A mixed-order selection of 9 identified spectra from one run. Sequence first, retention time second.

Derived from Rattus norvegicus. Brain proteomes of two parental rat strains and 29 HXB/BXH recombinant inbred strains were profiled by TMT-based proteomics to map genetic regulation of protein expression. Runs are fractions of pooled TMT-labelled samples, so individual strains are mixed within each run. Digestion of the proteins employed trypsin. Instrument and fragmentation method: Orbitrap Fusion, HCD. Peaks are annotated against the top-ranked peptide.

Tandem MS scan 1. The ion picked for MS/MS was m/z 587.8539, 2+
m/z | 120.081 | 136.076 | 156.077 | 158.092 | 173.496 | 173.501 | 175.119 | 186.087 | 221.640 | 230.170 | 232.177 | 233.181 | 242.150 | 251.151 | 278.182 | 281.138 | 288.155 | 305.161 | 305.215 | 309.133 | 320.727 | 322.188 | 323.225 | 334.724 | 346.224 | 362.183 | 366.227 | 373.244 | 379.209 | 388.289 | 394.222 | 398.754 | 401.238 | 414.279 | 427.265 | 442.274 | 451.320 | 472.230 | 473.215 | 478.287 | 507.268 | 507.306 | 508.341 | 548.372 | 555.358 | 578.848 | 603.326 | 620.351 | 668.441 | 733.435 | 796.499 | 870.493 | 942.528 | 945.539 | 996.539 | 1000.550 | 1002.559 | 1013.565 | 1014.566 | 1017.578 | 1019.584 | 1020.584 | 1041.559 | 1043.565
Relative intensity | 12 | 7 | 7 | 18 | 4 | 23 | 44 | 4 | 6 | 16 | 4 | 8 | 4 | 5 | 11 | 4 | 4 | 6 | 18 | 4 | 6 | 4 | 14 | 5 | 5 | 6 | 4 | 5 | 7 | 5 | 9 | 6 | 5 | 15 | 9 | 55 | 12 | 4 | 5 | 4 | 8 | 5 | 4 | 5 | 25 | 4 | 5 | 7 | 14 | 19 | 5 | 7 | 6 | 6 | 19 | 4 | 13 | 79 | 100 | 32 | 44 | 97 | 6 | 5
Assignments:
175.119  y(1) +R
322.188  y(2) +F
379.209  y(3) +G
507.268  y(4) +Q
620.351  y(5) +L
733.435  y(6) +L
442.274  b(1) +[TMTpro]-H
555.358  b(2) +L
668.441  b(3) +L
796.499  b(4) +Q
398.754  b(4)++
427.265  b(5)++ +G
158.092  y(1)-NH3
305.161  y(2)-NH3
362.183  y(3)-NH3
603.326  y(5)-NH3
414.279  a(1)
578.848  precursor-H2O++
120.081  F immonium
305.215  cleaved tag
Hits:
* [TMTpro]-HLLQGFR: 0.99
Elution time: 42.7 minutes

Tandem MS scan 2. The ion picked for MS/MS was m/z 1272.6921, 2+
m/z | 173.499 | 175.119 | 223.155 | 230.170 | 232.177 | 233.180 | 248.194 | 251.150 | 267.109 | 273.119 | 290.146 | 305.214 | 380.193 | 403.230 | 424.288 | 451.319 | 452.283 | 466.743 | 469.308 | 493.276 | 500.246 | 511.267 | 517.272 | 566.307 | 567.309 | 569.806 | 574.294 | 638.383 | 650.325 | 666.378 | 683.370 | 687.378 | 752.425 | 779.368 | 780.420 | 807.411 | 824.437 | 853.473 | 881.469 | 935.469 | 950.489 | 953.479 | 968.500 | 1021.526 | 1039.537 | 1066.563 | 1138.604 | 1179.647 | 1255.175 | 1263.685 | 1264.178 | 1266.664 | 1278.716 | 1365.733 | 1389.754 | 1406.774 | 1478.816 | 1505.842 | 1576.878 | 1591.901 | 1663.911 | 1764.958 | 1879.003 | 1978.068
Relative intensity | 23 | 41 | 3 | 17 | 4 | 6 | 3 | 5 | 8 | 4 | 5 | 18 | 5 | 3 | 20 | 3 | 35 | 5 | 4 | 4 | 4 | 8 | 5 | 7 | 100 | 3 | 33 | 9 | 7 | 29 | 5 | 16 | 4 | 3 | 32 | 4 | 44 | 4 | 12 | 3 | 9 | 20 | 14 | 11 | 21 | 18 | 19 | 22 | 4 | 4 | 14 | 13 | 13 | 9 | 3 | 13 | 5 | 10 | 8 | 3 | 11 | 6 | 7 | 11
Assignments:
175.119  y(1) +R
290.146  y(2) +D
403.230  y(3) +L
517.272  y(4) +N
574.294  y(5) +G
687.378  y(6) +I
824.437  y(7) +H
953.479  y(8) +E
1066.563  y(9) +I
1179.647  y(10) +L
1278.716  y(11) +V
1406.774  y(12) +Q
1505.842  y(13) +V
1576.878  y(14) +A
1663.911  y(15) +S
1764.958  y(16) +T
1879.003  y(17) +N
1978.068  y(18) +V
452.283  b(1) +[TMTpro]-F
567.309  b(2) +D
666.378  b(3) +V
780.420  b(4) +N
881.469  b(5) +T
968.500  b(6) +S
1039.537  b(7) +A
1138.604  b(8) +V
1266.664  b(9) +Q
1365.733  b(10) +V
1478.816  b(11) +L
1591.901  b(12) +I
273.119  y(2)-NH3
500.246  y(4)-NH3
807.411  y(7)-NH3
935.469  y(8)-H2O
1389.754  y(12)-NH3
950.489  b(6)-H2O
1021.526  b(7)-H2O
424.288  a(1)
638.383  a(3)
752.425  a(4)
853.473  a(5)
1263.685  precursor-H2O++
1264.178  precursor-NH3++
223.155  internal HI-CO
251.150  internal HI
267.109  internal EH
380.193  internal IEH
493.276  internal LIEH
305.214  cleaved tag
Hits:
* [TMTpro]-FDVNTSAVQVLIEHIGNLDR: 0.99
Elution time: 99.1 minutes

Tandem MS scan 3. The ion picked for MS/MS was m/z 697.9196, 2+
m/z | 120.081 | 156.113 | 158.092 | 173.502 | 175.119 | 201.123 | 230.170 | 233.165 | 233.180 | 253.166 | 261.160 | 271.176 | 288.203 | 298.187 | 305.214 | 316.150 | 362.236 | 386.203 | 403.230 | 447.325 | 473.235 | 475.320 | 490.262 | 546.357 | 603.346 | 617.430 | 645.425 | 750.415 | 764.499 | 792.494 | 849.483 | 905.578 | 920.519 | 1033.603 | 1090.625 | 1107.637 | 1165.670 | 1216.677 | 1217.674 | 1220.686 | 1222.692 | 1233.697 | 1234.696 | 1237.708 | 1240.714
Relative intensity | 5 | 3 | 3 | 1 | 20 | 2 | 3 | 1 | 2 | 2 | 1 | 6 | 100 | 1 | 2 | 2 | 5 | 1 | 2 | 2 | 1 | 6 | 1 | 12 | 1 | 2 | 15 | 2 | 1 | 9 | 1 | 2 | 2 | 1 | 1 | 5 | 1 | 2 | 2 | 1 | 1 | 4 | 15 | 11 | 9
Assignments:
175.119  y(1) +R
288.203  y(2) +I
403.230  y(3) +D
490.262  y(4) +S
603.346  y(5) +I
750.415  y(6) +F
849.483  y(7) +V
920.519  y(8) +A
1033.603  y(9) +L
362.236  b(1) +[TMTpro]-G
475.320  b(2) +L
546.357  b(3) +A
645.425  b(4) +V
792.494  b(5) +F
905.578  b(6) +I
1107.637  b(8) +SD
158.092  y(1)-NH3
271.176  y(2)-NH3
386.203  y(3)-NH3
473.235  y(4)-NH3
447.325  a(2)
617.430  a(4)
764.499  a(5)
201.123  internal IS
233.165  internal FI-CO
261.160  internal FI
316.150  internal ISD
120.081  F immonium
305.214  cleaved tag
Hits:
* [TMTpro]-GLAVFISDIR: 0.99
Elution time: 93.9 minutes

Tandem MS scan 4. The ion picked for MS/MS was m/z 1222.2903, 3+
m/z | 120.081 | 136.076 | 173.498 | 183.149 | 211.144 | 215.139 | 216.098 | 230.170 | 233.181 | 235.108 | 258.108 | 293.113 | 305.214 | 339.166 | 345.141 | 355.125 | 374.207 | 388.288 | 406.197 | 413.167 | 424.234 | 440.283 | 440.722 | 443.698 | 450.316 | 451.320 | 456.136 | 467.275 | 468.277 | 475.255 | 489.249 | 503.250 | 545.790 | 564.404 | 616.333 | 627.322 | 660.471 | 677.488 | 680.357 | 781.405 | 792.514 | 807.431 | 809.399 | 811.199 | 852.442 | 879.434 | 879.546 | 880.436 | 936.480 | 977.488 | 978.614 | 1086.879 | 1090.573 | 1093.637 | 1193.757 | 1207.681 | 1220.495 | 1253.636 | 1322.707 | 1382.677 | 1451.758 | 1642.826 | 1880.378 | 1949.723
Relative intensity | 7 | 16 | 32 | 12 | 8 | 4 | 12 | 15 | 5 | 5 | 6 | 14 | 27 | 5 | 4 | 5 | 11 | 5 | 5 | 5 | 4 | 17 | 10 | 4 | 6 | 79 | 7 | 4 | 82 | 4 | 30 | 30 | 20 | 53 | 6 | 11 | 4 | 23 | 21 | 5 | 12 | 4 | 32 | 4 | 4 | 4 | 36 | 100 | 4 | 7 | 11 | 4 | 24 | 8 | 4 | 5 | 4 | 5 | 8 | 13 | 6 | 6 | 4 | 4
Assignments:
451.320  y(1) +K[TMTpro]
564.404  y(2) +L
677.488  y(3) +I
792.514  y(4) +D
879.546  y(5) +S
978.614  y(6) +V
1093.637  y(7) +D
1207.681  y(8) +N
1322.707  y(9) +D
1451.758  y(10) +E
468.277  b(1) +[TMTpro]-Y
680.357  b(3) +PD
809.399  b(4) +E
880.436  b(5) +A
977.488  b(6) +P
1090.573  b(7) +L
1253.636  b(8) +Y
1382.677  b(9) +E
1642.826  b(11) +IF
781.405  a(4)
852.442  a(5)
183.149  internal PL-CO
211.144  internal PL
216.098  internal SQ
235.108  internal FS
258.108  internal QE
293.113  internal YE
345.141  internal SQE
374.207  internal PLY
406.197  internal LYE
413.167  internal PDEA
503.250  internal PLYE
616.333  internal PLYEI
120.081  F immonium
136.076  Y immonium
305.214  cleaved tag
Hits:
* [TMTpro]-YPDEAPLYEIFSQENLEDNDVSDILK[TMTpro]: 0.99
Elution time: 98.2 minutes

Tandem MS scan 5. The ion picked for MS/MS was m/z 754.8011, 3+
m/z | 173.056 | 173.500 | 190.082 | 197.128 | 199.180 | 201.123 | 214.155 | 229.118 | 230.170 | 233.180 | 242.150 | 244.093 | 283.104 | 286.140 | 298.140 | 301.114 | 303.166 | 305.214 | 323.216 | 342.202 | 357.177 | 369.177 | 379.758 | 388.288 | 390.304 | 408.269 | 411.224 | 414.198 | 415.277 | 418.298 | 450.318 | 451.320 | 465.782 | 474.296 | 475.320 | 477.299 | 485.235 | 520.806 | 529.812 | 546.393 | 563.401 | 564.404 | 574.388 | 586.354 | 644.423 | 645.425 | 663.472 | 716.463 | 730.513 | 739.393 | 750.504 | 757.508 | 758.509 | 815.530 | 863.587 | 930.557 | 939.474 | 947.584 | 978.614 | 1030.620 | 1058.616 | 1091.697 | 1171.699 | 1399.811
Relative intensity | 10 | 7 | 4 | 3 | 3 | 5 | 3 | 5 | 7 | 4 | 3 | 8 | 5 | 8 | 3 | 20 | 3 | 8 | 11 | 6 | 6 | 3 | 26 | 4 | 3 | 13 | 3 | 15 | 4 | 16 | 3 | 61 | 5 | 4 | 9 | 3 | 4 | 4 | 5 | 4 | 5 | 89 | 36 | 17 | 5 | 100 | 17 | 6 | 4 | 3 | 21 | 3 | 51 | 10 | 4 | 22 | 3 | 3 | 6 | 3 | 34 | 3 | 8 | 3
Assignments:
451.320  y(1) +K[TMTpro]
564.404  y(2) +I
663.472  y(3) +V
750.504  y(4) +S
863.587  y(5) +L
978.614  y(6) +D
1091.697  y(7) +L
418.298  b(1) +[TMTpro]-I
475.320  b(2) +G
574.388  b(3) +V
645.425  b(4) +A
758.509  b(5) +I
815.530  b(6) +G
930.557  b(7) +D
1058.616  b(8) +Q
1171.699  b(9) +I
1399.811  b(11) +LD
390.304  a(1)
546.393  a(3)
730.513  a(5)
1030.620  a(8)
173.056  internal GD
201.123  internal LS
214.155  internal QI-CO
229.118  internal LD
242.150  internal QI
244.093  internal DQ
286.140  internal IGD
301.114  internal GDQ
342.202  internal ILD
357.177  internal DQI
414.198  internal IGDQ
305.214  cleaved tag
Hits:
* [TMTpro]-IGVAIGDQILDLSVIK[TMTpro]: 0.99
Elution time: 99.6 minutes

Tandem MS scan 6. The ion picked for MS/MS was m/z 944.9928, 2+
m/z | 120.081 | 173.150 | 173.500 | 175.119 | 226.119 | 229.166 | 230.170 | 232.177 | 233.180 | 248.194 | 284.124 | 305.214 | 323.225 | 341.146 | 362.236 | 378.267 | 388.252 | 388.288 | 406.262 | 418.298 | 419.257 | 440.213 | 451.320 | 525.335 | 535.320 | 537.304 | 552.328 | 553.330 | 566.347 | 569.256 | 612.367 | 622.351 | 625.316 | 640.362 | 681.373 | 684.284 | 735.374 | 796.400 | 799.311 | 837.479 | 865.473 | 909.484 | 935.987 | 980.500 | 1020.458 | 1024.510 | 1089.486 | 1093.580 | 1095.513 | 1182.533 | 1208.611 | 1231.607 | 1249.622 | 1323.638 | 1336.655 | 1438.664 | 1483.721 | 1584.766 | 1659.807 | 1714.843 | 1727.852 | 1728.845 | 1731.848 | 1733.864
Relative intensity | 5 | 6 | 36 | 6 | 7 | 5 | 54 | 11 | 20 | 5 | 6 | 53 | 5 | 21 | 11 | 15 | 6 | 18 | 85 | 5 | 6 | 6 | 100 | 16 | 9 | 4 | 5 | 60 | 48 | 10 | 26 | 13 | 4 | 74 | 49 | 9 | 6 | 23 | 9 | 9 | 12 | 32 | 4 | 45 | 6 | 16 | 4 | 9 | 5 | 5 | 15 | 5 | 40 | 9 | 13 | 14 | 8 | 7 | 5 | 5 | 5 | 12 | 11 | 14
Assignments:
451.320  y(1) +K[TMTpro]
566.347  y(2) +D
681.373  y(3) +D
796.400  y(4) +D
909.484  y(5) +L
1024.510  y(6) +D
1249.622  y(8) +PQ
625.316  y(8)++
1336.655  y(9) +S
1483.721  y(10) +F
406.262  b(1) +[TMTpro]-T
553.330  b(2) +F
640.362  b(3) +S
865.473  b(5) +PQ
980.500  b(6) +D
1093.580  b(7) +L
1208.611  b(8) +D
1323.638  b(9) +D
1438.664  b(10) +D
1231.607  y(8)-H2O
535.320  b(2)-H2O
622.351  b(3)-H2O
378.267  a(1)
525.335  a(2)
612.367  a(3)
837.479  a(5)
935.987  precursor-H2O++
226.119  internal PQ
341.146  internal PQD
569.256  internal PQDLD
684.284  internal PQDLDD
120.081  F immonium
305.214  cleaved tag
Hits:
* [TMTpro]-TFSPQDLDDDK[TMTpro]: 0.99
Elution time: 59.2 minutes

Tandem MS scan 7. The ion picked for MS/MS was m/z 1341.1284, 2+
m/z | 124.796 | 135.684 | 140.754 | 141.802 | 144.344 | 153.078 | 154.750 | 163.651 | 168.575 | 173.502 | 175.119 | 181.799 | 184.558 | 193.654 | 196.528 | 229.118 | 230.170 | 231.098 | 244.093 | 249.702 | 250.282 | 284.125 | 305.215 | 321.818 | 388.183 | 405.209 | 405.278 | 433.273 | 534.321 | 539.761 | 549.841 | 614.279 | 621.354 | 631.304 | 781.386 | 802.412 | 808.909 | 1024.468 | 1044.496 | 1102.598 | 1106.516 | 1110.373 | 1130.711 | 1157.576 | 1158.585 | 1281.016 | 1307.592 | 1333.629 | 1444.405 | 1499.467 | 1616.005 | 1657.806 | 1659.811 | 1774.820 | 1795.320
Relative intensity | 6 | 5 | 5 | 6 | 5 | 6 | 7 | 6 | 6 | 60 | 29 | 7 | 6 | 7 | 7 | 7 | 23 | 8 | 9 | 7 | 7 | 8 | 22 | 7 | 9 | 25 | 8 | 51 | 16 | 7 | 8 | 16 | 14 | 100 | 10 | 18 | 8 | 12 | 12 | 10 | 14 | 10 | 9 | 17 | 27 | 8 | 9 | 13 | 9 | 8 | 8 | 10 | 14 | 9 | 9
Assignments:
175.119  y(1) +R
405.209  y(3) +TE
631.304  y(5) +PE
1044.496  y(9)
1157.576  y(10) +L
1657.806  y(15)
433.273  b(1) +[TMTpro]-Q
534.321  b(2) +T
621.354  b(3) +S
781.386  b(4) +C[Carbamidomethyl]
1024.468  b(6) +QD
388.183  y(3)-NH3
614.279  y(5)-NH3
405.278  a(1)
229.118  internal DL
231.098  internal ET
244.093  internal QD
305.215  cleaved tag
Hits:
* [TMTpro]-QTSC[Carbamidomethyl]QDGLSQDLNEAVPETER: 0.90
Elution time: 54.7 minutes

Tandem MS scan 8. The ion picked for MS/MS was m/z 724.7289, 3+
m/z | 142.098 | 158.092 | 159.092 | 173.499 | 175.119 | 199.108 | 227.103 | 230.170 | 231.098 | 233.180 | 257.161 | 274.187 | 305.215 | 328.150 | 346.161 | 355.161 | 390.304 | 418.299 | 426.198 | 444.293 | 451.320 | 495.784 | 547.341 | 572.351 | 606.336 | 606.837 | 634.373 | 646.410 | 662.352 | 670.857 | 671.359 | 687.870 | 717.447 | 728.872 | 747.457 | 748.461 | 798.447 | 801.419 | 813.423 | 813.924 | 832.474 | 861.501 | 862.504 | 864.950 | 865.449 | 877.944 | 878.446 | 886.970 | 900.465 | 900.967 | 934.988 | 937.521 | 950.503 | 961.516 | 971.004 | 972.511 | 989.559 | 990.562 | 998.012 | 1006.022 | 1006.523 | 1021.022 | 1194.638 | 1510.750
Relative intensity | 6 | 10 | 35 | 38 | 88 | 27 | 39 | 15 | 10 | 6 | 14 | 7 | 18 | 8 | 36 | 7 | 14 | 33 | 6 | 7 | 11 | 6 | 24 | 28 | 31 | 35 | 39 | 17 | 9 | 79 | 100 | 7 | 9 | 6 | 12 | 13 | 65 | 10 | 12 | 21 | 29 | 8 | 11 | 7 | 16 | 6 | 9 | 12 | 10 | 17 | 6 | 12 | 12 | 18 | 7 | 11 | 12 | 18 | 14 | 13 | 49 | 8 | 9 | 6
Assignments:
175.119  y(1) +R
274.187  y(2) +V
444.293  y(4) +AV
572.351  y(5) +Q
798.447  y(7) +PE
606.336  y(10)++ +WAR
670.857  y(11)++ +E
813.423  y(14)++ +VAD
877.944  y(15)++ +E
418.299  b(1) +[TMTpro]-L
547.341  b(2) +E
646.410  b(3) +V
717.447  b(4) +A
832.474  b(5) +D
961.516  b(6) +E
687.870  b(9)++ +WAR
864.950  b(12)++ +PEQ
900.465  b(13)++ +A
158.092  y(1)-NH3
257.161  y(2)-NH3
937.521  y(8)-NH3
1194.638  y(10)-NH3
390.304  a(1)
199.108  internal PE-CO
227.103  internal PE
355.161  internal PEQ
426.198  internal PEQA
159.092  W immonium
305.215  cleaved tag
606.837  y(10)++ isotope
671.359  y(11)++ isotope
813.924  y(14)++ isotope
878.446  y(15)++ isotope
900.967  b(13)++ isotope
Hits:
* [TMTpro]-LEVADEWARPEQAVVR: 0.99
Elution time: 70.7 minutes

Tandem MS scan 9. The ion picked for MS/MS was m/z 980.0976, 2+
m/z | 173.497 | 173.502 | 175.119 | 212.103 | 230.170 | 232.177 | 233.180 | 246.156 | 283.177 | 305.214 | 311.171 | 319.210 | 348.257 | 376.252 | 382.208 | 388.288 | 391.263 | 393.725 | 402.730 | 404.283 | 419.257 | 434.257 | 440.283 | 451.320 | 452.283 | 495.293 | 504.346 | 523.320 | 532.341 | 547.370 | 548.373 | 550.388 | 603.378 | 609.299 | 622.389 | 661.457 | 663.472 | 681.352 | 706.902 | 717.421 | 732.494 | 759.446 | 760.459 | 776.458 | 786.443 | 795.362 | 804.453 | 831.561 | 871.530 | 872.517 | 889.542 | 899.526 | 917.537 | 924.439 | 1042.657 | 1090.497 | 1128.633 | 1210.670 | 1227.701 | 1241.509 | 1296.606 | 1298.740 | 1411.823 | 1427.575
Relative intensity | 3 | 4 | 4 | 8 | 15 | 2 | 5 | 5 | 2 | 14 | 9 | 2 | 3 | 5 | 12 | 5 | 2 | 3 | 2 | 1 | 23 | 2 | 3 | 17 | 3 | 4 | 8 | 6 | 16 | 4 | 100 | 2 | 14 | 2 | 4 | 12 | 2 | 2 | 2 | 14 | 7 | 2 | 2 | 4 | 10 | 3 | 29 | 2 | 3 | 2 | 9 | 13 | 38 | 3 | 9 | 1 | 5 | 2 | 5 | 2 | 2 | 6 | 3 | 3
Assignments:
451.320  y(1) +K[TMTpro]
548.373  y(2) +P
661.457  y(3) +L
732.494  y(4) +A
831.561  y(5) +V
1042.657  y(7) +PN
419.257  b(1) +[TMTpro]-N
532.341  b(2) +I
603.378  b(3) +A
717.421  b(4) +N
804.453  b(5) +S
917.537  b(6) +L
1128.633  b(8) +PN
1227.701  b(9) +V
1298.740  b(10) +A
1411.823  b(11) +L
786.443  b(5)-H2O
899.526  b(6)-H2O
1210.670  b(9)-NH3
391.263  a(1)
504.346  a(2)
776.458  a(5)
889.542  a(6)
212.103  internal PN
311.171  internal PNV
382.208  internal PNVA
495.293  internal PNVAL
305.214  cleaved tag
Hits:
* [TMTpro]-NIANSLPNVALPK[TMTpro]: 0.99
Elution time: 86.5 minutes